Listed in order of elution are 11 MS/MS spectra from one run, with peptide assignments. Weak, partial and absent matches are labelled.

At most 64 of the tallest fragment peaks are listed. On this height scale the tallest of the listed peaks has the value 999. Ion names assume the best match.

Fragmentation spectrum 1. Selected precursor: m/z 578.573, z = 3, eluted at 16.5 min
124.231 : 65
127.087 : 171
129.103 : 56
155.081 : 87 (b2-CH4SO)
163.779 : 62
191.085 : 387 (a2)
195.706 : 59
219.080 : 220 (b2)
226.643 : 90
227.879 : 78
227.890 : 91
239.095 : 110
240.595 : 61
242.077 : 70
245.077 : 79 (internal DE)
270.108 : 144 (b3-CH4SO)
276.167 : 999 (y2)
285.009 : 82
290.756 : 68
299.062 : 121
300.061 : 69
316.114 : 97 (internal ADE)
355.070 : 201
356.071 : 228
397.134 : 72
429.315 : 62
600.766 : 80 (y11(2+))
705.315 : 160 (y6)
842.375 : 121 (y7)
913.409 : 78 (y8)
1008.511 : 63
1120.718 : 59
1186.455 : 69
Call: M(ox)ADEAASEAHQEGDTR (prob. 0.90)
Cleavages seen: 6 of 15; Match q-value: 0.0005

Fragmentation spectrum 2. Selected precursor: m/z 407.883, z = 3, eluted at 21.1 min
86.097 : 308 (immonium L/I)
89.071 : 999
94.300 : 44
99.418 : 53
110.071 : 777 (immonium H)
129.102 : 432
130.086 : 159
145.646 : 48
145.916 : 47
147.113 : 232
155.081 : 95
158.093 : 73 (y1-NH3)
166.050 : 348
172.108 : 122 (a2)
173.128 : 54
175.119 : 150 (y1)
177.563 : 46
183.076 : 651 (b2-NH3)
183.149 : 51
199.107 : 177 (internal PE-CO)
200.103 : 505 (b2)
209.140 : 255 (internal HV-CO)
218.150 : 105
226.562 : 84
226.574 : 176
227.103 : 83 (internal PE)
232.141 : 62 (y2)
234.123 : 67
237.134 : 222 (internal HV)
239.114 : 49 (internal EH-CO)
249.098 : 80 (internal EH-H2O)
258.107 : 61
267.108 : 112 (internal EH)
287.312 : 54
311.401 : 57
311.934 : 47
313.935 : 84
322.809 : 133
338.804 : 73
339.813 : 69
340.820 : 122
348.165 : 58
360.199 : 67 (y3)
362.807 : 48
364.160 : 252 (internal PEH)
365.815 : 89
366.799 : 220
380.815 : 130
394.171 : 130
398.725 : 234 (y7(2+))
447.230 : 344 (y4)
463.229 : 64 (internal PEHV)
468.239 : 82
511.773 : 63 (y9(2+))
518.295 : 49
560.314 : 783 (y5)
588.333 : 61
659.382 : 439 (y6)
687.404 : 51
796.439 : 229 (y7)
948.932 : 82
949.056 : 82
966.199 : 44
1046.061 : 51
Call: AQPEHVISQGR (prob. 0.99)
Cleavages seen: 8 of 10; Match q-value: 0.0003; Protein's organism: Rattus norvegicus

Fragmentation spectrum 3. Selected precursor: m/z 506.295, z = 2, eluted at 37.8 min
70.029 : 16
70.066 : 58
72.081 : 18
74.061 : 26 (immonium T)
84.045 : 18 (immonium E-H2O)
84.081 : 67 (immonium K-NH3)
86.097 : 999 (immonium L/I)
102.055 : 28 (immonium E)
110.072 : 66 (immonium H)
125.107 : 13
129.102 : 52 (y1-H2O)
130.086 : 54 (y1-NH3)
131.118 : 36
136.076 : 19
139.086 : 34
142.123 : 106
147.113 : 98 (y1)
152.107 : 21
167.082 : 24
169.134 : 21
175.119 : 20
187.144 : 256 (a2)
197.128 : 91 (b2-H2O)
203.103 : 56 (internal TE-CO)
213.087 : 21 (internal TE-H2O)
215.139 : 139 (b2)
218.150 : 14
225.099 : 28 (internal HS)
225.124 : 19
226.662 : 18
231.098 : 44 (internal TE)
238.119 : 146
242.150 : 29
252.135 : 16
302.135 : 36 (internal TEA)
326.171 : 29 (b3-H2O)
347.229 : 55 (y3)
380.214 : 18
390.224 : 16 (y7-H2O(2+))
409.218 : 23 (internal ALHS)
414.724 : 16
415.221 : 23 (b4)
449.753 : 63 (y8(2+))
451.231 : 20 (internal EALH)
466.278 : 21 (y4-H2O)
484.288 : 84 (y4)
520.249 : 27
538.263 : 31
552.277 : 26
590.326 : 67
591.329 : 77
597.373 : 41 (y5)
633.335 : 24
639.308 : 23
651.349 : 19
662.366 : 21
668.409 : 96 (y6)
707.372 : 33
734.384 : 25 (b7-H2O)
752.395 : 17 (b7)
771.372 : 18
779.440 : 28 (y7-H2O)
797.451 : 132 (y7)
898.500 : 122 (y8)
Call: ITEALHSIK (prob. 0.99)
Cleavages seen: 8 of 8; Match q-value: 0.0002; Protein's organism: Rattus norvegicus

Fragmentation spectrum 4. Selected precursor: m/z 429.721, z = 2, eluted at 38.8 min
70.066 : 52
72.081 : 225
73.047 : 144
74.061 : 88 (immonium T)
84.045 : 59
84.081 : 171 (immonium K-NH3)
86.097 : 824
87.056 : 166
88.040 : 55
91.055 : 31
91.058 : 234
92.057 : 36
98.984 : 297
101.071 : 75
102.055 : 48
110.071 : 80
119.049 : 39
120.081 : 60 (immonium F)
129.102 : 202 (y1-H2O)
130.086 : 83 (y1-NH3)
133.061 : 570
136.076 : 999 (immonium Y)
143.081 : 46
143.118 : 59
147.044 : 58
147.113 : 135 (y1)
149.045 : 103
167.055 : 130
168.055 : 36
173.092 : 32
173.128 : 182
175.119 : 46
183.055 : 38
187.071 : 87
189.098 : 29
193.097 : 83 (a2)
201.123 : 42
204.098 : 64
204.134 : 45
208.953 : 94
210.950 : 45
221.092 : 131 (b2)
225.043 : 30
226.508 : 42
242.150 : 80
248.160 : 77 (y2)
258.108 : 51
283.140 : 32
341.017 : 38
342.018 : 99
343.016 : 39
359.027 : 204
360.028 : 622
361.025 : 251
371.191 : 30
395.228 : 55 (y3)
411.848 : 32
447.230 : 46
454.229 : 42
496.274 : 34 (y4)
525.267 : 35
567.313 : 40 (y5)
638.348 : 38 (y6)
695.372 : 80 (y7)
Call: YGAATFTK (prob. 0.99)
Cleavages seen: 7 of 7; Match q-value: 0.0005

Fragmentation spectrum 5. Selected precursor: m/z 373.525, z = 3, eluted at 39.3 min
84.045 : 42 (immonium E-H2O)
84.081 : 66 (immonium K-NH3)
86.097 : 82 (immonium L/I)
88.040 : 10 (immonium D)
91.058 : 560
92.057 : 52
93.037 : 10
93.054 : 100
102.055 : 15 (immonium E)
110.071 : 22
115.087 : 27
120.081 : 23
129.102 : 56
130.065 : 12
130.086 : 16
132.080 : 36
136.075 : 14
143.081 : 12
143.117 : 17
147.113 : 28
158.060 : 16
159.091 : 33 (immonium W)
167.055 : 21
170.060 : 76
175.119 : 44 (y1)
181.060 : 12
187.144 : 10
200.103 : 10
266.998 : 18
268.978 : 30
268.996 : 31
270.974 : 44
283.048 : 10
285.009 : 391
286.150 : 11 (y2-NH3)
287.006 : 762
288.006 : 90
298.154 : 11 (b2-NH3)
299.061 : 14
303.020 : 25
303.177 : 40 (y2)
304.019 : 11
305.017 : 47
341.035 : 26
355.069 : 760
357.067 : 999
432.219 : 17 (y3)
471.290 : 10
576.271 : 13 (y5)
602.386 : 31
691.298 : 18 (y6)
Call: WKIDGSEQR (prob. 0.90)
Cleavages seen: 5 of 8; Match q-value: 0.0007; Protein's organism: Rattus norvegicus

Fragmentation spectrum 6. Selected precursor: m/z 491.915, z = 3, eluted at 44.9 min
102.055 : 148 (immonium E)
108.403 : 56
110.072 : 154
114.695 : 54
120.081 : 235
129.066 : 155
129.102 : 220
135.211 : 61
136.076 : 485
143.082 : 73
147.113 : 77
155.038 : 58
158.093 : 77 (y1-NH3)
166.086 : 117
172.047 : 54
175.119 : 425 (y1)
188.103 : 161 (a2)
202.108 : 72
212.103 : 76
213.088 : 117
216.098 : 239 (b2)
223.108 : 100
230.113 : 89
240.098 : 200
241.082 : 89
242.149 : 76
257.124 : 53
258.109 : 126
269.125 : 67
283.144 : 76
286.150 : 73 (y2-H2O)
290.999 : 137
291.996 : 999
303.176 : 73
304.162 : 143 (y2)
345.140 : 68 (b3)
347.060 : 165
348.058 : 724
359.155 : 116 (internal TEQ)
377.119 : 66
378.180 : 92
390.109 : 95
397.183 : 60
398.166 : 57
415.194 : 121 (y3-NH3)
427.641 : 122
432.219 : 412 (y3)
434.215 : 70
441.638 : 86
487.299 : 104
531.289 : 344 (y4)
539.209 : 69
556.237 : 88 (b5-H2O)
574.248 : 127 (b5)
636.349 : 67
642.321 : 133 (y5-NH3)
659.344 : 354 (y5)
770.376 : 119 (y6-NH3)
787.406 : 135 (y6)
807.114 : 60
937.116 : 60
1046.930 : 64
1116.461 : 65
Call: NTEQTLQQVQER (prob. 0.99)
Cleavages seen: 9 of 11; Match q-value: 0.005; Protein's organism: Rattus norvegicus

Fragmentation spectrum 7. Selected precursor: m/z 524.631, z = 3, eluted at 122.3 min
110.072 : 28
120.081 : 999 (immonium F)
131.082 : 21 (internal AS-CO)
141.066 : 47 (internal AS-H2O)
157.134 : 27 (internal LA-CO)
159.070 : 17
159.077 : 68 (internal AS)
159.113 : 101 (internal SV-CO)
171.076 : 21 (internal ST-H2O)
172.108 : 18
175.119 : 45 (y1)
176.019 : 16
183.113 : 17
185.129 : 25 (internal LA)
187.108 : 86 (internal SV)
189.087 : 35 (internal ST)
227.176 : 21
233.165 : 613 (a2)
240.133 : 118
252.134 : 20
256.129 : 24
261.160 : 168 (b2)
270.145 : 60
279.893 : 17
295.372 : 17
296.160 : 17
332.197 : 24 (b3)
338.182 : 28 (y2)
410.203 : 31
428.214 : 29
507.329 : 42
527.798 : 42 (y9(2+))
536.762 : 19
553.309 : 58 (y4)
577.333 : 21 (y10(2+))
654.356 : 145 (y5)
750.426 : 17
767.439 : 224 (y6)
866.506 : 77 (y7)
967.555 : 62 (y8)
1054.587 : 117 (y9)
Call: FLASVSTVLTSKYR (prob. 0.99)
Cleavages seen: 11 of 13; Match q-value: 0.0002

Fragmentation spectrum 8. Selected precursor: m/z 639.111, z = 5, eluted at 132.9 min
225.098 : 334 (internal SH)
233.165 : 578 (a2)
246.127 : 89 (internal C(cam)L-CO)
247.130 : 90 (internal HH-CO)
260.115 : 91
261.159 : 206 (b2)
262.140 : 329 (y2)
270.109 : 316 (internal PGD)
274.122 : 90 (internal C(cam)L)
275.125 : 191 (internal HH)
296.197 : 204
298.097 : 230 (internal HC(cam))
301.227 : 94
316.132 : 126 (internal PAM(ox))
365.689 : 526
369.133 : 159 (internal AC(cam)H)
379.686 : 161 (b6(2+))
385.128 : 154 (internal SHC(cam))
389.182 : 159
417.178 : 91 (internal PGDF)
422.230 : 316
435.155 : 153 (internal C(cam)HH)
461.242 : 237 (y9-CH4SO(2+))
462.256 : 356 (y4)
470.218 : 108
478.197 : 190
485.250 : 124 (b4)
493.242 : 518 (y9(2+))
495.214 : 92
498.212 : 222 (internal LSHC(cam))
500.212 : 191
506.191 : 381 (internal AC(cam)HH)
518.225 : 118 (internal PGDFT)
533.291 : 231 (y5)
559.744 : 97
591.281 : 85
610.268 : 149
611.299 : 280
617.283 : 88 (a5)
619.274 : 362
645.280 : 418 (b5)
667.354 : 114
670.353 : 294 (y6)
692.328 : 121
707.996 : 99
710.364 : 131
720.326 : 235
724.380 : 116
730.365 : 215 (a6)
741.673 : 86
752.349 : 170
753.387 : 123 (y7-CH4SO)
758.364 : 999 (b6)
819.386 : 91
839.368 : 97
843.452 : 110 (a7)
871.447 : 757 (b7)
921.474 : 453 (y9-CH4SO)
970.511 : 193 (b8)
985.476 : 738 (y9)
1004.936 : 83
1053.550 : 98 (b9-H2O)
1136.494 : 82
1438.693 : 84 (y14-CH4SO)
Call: FLSHC(cam)LLVTLAC(cam)HHPGDFTPAM(ox)HASLDK (prob. 0.90)
Cleavages seen: 11 of 27; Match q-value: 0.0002

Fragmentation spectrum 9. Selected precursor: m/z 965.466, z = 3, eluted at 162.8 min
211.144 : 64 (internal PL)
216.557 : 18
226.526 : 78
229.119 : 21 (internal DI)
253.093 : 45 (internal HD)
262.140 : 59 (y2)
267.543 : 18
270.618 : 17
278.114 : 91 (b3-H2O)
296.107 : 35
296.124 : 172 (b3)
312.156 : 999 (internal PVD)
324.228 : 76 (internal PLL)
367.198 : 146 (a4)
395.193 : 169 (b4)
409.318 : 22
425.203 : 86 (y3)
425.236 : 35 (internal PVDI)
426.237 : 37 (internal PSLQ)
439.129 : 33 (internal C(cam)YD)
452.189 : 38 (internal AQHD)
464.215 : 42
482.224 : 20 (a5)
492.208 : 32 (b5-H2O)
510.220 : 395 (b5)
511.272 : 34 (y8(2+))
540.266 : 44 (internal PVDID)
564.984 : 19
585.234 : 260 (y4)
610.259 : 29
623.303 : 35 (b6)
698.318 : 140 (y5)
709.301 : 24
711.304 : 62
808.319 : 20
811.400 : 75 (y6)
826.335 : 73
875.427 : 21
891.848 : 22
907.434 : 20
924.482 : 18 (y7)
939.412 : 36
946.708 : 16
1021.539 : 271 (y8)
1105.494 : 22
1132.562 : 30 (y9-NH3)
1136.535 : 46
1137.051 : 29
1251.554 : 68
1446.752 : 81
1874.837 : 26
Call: (pyro)-QSPVDIDTGTAQHDPSLQPLLIC(cam)YDK (prob. 0.90)
Cleavages seen: 11 of 25; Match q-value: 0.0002; Protein's organism: Rattus norvegicus

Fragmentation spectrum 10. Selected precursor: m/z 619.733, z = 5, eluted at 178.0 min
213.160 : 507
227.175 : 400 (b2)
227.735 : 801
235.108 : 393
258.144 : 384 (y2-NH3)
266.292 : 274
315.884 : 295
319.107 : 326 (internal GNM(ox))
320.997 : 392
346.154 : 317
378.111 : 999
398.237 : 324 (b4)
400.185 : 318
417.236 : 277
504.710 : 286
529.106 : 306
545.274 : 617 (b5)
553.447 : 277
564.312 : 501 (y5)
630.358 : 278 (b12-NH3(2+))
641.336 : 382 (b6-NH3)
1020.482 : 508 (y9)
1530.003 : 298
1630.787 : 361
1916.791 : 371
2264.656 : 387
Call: LLGNM(ox)IVIVLGHHLGKEFSPC(cam)AQAAFQK (prob. 0.60)

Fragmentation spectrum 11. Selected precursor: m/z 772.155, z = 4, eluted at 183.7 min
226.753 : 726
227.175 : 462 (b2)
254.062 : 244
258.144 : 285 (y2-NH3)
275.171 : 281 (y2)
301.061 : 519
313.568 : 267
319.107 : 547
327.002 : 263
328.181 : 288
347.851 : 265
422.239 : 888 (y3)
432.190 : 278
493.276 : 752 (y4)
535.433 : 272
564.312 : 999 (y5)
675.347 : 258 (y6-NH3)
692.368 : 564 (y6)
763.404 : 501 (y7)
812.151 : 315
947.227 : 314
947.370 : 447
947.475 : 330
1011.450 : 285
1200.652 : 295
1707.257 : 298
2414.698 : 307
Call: LLGNMIVIM(ox)MGHHLGKEFTPSAQAAFQK (prob. 0.30); alternatively LLGNMIVIMM(ox)GHHLGKEFTPSAQAAFQK (prob. 0.30); alternatively LLGNM(ox)IVIMMGHHLGKEFTPSAQAAFQK (prob. 0.30)
The peaks do not settle the modification site.

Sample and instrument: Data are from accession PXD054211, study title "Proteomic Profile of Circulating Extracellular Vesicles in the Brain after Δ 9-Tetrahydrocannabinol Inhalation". The material is from Rattus norvegicus. Sample details: strain: Wistar; material: cerebrospinal fluid extracellular vesicles; extract: size-exclusion EV isolation, RIPA lysis, tryptic digest. Protease: trypsin. Acquisition instrument: Q Exactive HF-X.